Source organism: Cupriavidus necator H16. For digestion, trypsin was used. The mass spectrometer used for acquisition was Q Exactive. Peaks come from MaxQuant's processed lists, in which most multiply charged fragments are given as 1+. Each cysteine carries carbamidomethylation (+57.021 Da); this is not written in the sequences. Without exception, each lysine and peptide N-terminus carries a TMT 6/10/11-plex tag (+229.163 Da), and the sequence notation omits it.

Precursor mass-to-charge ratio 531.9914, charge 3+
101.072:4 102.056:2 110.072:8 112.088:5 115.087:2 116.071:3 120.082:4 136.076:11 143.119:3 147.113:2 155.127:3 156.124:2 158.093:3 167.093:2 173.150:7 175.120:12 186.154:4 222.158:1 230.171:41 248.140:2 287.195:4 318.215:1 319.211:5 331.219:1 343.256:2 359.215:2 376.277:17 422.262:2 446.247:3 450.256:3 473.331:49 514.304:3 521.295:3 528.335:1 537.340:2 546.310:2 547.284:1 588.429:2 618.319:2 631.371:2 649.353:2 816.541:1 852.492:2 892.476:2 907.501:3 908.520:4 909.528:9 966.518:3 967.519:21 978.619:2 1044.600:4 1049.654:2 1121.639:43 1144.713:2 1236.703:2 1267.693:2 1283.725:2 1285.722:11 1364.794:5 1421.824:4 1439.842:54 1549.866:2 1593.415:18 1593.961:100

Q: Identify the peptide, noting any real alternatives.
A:
- GYAQKDPK, probability 99%

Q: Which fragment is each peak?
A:
101.072: imm(Q)
136.076: imm(Y)
230.171: tag ion
287.195: b1
376.277: y1
422.262: a2
450.256: b2
473.331: y2
521.295: b3
528.335: y5-H2O²⁺
537.340: y5²⁺
649.353: b4
1121.639: b6
1144.713: y6
1593.961: precursor

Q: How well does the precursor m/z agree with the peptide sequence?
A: Against the calculated m/z of 531.9904, the error is +1.8 ppm.

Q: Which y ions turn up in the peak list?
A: y1, y2, y5 and y6.

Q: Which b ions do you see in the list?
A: b1, b2, b3, b4 and b6.